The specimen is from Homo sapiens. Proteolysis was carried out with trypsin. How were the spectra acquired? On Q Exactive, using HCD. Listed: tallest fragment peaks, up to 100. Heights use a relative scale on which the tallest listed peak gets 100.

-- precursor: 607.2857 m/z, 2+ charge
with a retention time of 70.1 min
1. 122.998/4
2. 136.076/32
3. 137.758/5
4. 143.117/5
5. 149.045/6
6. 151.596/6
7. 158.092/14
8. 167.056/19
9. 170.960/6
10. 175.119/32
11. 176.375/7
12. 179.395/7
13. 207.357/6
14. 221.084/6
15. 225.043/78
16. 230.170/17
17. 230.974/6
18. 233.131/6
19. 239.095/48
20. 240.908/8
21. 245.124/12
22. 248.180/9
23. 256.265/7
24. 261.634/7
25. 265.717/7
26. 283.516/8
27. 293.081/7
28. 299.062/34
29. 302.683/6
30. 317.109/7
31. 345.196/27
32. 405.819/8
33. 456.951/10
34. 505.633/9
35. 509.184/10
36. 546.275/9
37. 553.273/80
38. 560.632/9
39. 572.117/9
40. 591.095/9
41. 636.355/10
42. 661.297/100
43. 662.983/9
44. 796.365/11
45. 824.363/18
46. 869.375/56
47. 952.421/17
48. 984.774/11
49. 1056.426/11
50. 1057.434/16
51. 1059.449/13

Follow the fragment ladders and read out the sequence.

Neutral mass 1212.557 Da (precursor m/z 607.2857, 2+).

y ladder from the C-terminus, baseline water + proton = 19.018:
y1 175.119: +156.101 = R
y? 553.273: +378.154 = an unresolved gap
y? 869.375: +316.102 = an unresolved gap
From the end of the y ladder to the whole peptide (MH+): 344.19 = D with the terminal +229.16

Reading the b ions from the N-terminus, with a proton (1.007) as the start:
b1 345.196: +344.189 = D with the terminal +229.16
b? 546.275: +201.079 = a gap, perhaps N + S
b? 661.297: +115.022 = D
b? 824.363: +163.066 = Y
b? 952.421: +128.058 = Q
From the last b ion up to MH+ less water: 243.13 = a gap, perhaps R + S

From b 952.421, y 175.119 and the neutral mass: 87.03 = S

Putting the steps together: (tmt)-D<gap 201.079>DYQSR. This is not a full sequence.

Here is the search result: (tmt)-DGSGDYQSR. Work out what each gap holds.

GSG weighs 201.075, for the gap of 201.079.
The whole peptide comes to 1212.557 Da, against 1212.557 measured.

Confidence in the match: 0.98
Peak annotations:
136.076  imm. Y
158.092  y1-NH3
175.119  y1
230.170  whole tag
245.124  y2-NH3
317.109  int(GSGD)
345.196  b1
546.275  b4
553.273  y4
661.297  b5
796.365  a6
824.363  b6
869.375  y8
952.421  b7